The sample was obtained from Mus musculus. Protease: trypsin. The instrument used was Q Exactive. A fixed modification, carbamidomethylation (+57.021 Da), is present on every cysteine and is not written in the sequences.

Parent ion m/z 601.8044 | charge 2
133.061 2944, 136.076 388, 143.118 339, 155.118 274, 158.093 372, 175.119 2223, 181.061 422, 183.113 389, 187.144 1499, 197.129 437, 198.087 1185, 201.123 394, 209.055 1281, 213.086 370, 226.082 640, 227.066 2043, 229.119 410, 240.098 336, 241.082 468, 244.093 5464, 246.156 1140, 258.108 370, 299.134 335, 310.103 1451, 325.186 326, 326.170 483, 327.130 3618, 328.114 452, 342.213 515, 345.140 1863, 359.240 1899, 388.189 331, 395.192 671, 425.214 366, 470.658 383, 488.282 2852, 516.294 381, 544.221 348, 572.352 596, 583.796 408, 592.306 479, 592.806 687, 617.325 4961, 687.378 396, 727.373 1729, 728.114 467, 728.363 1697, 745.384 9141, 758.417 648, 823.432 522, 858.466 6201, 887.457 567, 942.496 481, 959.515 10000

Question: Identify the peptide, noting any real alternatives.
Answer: DQTLQEELAR (0.99)

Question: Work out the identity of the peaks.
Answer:
  158.093 y1-NH3+
  175.119 y1+
  226.082 b2-H2O+
  227.066 b2-NH3+
  240.098 int. QE-H2O
  244.093 b2+
  246.156 y2+
  258.108 int. QE
  327.130 b3-H2O+
  328.114 b3-NH3+
  342.213 y3-NH3+
  345.140 b3+
  359.240 y3+
  488.282 y4+
  617.325 y5+
  727.373 y6-H2O+
  728.363 y6-NH3+
  745.384 y6+
  858.466 y7+
  942.496 y8-NH3+
  959.515 y8+

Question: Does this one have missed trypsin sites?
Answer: None.

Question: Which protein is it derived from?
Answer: Alpha-actinin-3 (Actn3, O88990), residues 628 to 637.

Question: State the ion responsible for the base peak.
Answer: The signal at m/z 959.515 is annotated y8+: the last 8 residues (TLQEELAR), charge 1+.